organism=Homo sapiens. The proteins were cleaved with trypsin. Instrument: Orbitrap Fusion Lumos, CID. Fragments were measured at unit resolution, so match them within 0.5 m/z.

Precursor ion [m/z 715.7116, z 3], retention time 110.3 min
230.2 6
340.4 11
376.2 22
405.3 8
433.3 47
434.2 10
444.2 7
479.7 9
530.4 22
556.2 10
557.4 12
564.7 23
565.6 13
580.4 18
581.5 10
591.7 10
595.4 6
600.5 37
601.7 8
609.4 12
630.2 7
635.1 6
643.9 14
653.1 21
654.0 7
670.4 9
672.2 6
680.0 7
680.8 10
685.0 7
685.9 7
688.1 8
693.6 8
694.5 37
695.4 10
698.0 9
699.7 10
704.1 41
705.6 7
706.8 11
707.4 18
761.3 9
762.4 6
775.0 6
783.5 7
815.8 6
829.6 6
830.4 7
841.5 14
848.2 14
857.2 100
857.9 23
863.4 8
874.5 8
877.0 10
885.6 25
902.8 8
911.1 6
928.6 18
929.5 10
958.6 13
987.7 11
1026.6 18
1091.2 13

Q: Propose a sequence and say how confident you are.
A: (+229.16)-TDPSSLGATSASFNFGK(+229.16)
Posterior probability: 0.99

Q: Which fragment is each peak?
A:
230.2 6 ?
340.4 11 ?
376.2 22 y1
405.3 8 ?
433.3 47 y2
434.2 10 y2 M+1
444.2 7 b7++
479.7 9 b8++
530.4 22 b9++
556.2 10 ?
557.4 12 ?
564.7 23 ?
565.6 13 ?
580.4 18 y3
581.5 10 ?
591.7 10 ?
595.4 6 ?
600.5 37 b11-H2O++
601.7 8 ?
609.4 12 b11++
630.2 7 ?
635.1 6 ?
643.9 14 b12-H2O++
653.1 21 b12++
654.0 7 ?
670.4 9 ?
672.2 6 ?
680.0 7 ?
680.8 10 ?
685.0 7 ?
685.9 7 ?
688.1 8 ?
693.6 8 ?
694.5 37 y4
695.4 10 y4 M+1
698.0 9 ?
699.7 10 ?
704.1 41 ?
705.6 7 ?
706.8 11 ?
707.4 18 ?
761.3 9 ?
762.4 6 ?
775.0 6 ?
783.5 7 b14++
815.8 6 ?
829.6 6 ?
830.4 7 b6
841.5 14 y5
848.2 14 ?
857.2 100 b15++
857.9 23 ?
863.4 8 ?
874.5 8 ?
877.0 10 ?
885.6 25 b16++
902.8 8 ?
911.1 6 ?
928.6 18 y6
929.5 10 y6 M+1
958.6 13 b8
987.7 11 ?
1026.6 18 ?
1091.2 13 ?

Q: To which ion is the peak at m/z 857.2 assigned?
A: The signal at m/z 857.2 is annotated b15++: the first 15 residues (TDPSSLGATSASFNF), charge 2+.